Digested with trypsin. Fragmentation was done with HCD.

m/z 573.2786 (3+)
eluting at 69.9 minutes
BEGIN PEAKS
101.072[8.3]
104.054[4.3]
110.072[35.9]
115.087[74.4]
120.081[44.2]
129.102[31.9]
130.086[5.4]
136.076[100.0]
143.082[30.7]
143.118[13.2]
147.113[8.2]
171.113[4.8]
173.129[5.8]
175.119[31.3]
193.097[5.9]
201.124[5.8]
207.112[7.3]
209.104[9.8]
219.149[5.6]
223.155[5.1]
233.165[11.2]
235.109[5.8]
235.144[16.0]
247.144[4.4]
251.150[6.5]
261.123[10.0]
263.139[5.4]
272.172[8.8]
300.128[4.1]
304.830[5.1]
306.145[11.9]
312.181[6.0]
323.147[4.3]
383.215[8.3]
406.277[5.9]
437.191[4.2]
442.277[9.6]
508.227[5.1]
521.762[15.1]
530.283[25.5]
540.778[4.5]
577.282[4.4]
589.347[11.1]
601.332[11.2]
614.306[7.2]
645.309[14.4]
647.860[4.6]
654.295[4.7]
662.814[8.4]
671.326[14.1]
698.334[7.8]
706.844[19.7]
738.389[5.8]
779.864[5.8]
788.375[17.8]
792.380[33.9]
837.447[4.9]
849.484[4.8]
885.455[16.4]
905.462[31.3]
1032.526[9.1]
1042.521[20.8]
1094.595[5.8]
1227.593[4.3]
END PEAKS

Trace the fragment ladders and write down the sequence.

The precursor appears at m/z 573.2786 with charge 3+; its neutral mass is 1716.814 Da.

y ions, from the C-terminus, starting at water plus a proton (19.018):
y1 175.119: +156.101 = R
y2 312.181: +137.062 = H
y3 383.215: +71.034 = A
y4 530.283: +147.068 = F
y5 645.309: +115.026 = D
y6 792.380: +147.071 = F
y7 905.462: +113.082 = L/I
y8 1042.521: +137.059 = H
y10 1227.593: +185.072 = a gap that could be A + N, or G + Q
Spacing between the final y ion and MH+: 490.23 = residues not identified by this step

b series | from N-terminus | start H+ (1.007):
b? 143.082: +142.075 = a gap consistent with A + A
b? 306.145: +163.063 = Y

Between the cleavages of b 306.145 and y 1227.593, by the precursor mass: 185.09 = a gap that could be A + N, or G + Q

Together the steps give {142.075}Y{185.09}{185.072}HLFDFAHR, with each open stretch written as its mass. Read L as L or I.

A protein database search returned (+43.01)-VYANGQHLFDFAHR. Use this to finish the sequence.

- (+43.01)-V: calculated 142.074, observed 142.075
- AN: calculated 185.080, observed 185.09
- GQ: calculated 185.080, observed 185.072
The whole peptide comes to 1716.812 Da, against 1716.814 measured.

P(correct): 99%
Peak identities:
mz,ion
101.072,immonium Q
110.072,immonium H
115.087,a1
120.081,immonium F
136.076,immonium Y
143.082,b1
175.119,y1
207.112,YA-CO internal
209.104,AH internal
223.155,HL-CO internal
235.109,YA internal
251.150,HL internal
300.128,NGQ internal
306.145,b2
312.181,y2
323.147,GQH internal
383.215,y3
437.191,NGQH internal
521.762,y8^2
530.283,y4
577.282,y9-NH3^2
614.306,y10^2
645.309,y5
662.814,y11-NH3^2
671.326,y11^2
698.334,y12-NH3^2
706.844,y12^2
779.864,y13-NH3^2
788.375,y13^2
792.380,y6
905.462,y7
1042.521,y8
1227.593,y10